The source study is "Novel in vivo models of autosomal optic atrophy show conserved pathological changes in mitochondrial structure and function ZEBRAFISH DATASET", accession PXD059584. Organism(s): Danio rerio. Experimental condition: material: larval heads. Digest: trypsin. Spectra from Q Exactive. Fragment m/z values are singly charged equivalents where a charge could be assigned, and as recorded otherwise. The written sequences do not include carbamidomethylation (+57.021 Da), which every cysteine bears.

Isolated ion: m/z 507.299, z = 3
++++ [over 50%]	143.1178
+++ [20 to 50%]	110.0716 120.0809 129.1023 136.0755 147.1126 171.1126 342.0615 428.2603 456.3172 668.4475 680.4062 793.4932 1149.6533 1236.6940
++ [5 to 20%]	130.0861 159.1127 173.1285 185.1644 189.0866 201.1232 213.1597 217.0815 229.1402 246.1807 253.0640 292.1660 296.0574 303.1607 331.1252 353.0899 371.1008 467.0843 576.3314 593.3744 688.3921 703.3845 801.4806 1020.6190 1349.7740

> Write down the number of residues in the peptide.
Peptide length = 14 residues.

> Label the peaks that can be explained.
110.0716 = imm H | 129.1023 = y(1)-18 | 130.0861 = y(1)-17 | 143.1178 = a(2) | 147.1126 = y(1) | 171.1126 = b(2) | 173.1285 = int(LS-28) | 185.1644 = int(LV-28) | 189.0866 = int(SE-28) | 201.1232 = int(LS) | 213.1597 = int(LV) | 217.0815 = int(SE) | 246.1807 = y(2) | 331.1252 = int(SEN) | 456.3172 = y(4) | 593.3744 = y(5) | 680.4062 = y(6) | 793.4932 = y(7) | 1020.6190 = y(9) | 1149.6533 = y(10) | 1236.6940 = y(11) | 1349.7740 = y(12)

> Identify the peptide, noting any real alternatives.
GLLSENLLSHPLVK [99%]

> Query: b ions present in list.
b2.

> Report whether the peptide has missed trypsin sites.
No missed cleavages.

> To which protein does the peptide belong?
Tuftelin-interacting protein 11 (tfip11, Q6DI35), residues 681 to 694.